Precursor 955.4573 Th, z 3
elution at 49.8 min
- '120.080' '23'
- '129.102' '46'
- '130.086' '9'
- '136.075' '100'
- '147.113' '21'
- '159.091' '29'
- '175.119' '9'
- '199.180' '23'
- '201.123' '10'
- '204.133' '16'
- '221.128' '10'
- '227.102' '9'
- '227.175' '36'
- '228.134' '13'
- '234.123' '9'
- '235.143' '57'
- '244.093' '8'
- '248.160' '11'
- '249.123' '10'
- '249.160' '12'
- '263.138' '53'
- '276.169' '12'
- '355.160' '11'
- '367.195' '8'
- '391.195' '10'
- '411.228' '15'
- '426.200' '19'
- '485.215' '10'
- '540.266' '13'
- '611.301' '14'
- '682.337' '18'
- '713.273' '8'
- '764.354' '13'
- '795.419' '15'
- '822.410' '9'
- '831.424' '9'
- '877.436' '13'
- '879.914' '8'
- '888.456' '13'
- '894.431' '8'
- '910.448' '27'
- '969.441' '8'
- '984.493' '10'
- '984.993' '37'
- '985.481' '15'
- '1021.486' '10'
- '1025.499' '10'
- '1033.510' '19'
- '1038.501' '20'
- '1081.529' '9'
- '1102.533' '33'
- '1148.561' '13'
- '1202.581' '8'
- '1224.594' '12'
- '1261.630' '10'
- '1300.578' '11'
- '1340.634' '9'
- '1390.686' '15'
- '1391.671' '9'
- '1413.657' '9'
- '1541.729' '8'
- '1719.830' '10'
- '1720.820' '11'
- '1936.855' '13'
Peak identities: imm. F (120.080), y1-H2O (129.102), y1-NH3 (130.086), imm. Y (136.075), y1 (147.113), imm. W (159.091), int. PE (227.102), int. LN (228.134), a2 (235.143), int. QD (244.093), y2 (248.160), b2 (263.138), int. FK (276.169), int. PEQ (355.160), int. YLN (391.195), y3 (411.228), b3 (426.200), y4 (540.266), y5 (611.301), y6 (682.337), int. PEQDQD (713.273), y7 (795.419), y8 (910.448), b15-NH3^2+ (969.441), y9-NH3 (1021.486), y9 (1038.501), y10 (1224.594), b21-NH3^2+ (1300.578), y16 (1936.855)
Candidate: VYYLNFKPEQDQDWQDLAAEYTK
Confidence: 0.99
Matched intensity: 57%; Backbone bonds with an ion: 13 of 22; Measured neutral mass: 2863.350 Da; Residues the ladder does not order: V1-Y2, L4-K7, P8-D13
Probably co-isolated: ILLSSM[Oxidation]PGC[Carbamidomethyl]AVTEVEIDGVLHEYSTK, 3+, precursor 955.46. Ions: b2 (227.175), y6 (764.354), y7 (877.436), y10 (1148.561), y11 (1261.630), y12 (1390.686), y15 (1719.830)

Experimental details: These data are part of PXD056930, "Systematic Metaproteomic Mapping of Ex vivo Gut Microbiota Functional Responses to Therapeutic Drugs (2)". The sample: organism: human gut metagenome; material: feces (ex vivo cultured gut microbiota). The proteins were cleaved with trypsin. The spectra come from Orbitrap Exploris 480, and fragmentation was by HCD.